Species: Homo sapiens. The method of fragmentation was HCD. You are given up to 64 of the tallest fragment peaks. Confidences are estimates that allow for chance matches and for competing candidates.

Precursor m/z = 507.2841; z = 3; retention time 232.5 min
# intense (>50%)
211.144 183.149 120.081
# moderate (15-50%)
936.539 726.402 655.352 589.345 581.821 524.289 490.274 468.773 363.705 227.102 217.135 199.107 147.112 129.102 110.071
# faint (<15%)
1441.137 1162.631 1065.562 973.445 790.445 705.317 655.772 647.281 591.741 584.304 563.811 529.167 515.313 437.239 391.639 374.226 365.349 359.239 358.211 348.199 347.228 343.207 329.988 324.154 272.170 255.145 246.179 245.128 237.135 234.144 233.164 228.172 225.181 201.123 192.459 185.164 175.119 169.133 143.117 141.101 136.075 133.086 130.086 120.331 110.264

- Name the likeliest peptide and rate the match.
  PLFPEPLHVFAPR
Probability correct: 99%
Other contenders: nothing close

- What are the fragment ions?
  y1	175.119
y2	272.170
y3	343.207
y4	490.274
y5	589.345
y6	726.402
y6(2+)	363.705
y8	936.539
y8(2+)	468.773
y10	1162.631
y10(2+)	581.821
y11(2+)	655.352
y11(3+)	437.239
b2	211.144
b3	358.211
b5	584.304
y2-NH3	255.145
y9-H2O(2+)	524.289
a2	183.149
internal PE-CO	199.107
internal FP-CO	217.135
internal PE	227.102
internal HV	237.135
internal FP	245.128
internal PEP	324.154
internal PLH	348.199
imm H	110.071
imm F	120.081